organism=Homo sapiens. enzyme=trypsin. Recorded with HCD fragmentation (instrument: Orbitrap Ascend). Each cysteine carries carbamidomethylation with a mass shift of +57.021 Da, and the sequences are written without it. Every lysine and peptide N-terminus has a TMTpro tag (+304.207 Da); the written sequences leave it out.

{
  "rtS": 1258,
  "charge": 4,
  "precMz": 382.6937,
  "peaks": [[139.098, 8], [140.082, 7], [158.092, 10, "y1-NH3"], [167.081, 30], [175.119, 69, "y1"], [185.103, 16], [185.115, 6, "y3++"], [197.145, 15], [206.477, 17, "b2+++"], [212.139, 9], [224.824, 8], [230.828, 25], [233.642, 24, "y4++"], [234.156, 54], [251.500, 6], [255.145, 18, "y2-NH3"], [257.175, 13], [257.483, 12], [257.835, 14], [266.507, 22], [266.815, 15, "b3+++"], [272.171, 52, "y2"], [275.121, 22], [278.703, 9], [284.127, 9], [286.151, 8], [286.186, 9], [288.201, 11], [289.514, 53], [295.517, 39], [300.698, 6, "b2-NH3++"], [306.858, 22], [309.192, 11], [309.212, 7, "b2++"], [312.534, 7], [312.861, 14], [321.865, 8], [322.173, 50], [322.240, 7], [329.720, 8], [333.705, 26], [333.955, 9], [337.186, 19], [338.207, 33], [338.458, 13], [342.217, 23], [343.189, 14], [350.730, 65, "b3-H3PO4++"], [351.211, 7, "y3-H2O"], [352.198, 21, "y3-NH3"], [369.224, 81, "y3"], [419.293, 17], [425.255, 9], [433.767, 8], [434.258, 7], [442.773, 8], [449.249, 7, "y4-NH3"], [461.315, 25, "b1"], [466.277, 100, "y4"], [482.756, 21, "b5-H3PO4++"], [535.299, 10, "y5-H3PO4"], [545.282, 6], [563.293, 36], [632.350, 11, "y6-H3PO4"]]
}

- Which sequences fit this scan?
  RRT[Phospho]PS[Phospho]PPPR - very high